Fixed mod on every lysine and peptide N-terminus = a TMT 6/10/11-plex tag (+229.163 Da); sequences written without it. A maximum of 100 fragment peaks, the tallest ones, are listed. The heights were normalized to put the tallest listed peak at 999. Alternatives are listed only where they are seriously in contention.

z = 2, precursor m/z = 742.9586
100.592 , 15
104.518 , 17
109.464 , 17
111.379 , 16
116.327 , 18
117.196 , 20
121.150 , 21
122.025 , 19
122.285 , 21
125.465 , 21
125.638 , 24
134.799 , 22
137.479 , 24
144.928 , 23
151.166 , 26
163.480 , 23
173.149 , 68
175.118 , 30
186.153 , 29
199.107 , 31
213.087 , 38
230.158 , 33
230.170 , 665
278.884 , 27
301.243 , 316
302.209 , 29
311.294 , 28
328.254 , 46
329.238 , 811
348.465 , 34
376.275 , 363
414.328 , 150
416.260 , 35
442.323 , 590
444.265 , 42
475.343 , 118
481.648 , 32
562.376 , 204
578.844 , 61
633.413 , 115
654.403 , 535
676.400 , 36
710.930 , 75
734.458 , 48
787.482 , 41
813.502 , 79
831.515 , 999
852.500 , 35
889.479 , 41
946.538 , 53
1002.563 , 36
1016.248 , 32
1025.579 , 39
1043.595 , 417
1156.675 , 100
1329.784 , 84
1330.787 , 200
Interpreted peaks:
199.107	PT internal
213.087	PD internal
230.170	whole tag
301.243	a1
329.238	b1
376.275	y1
414.328	a2
416.260	y6²⁺
442.323	b2
475.343	y2
562.376	y3
578.844	y9²⁺
633.413	y4
654.403	b4
734.458	y5
813.502	y6-H2O
831.515	y6
852.500	b6
946.538	y7
1025.579	y8-H2O
1043.595	y8
1156.675	y9
Candidates, best first:
- VLPDPTASVK, probability 99%
PTMs: only the fixed ones
Molecular formula: C62[13C]8H119N13[15N]2O19
Calculated monoisotopic mass: 1483.9016 Da
Precursor mass error: +0.7 ppm
Matched intensity: 82%
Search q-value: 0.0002
Observed mass: 1483.903 Da

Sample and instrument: Sample species: Canis lupus familiaris. Proteins were subjected to digestion with trypsin. The data come from Orbitrap Fusion Lumos.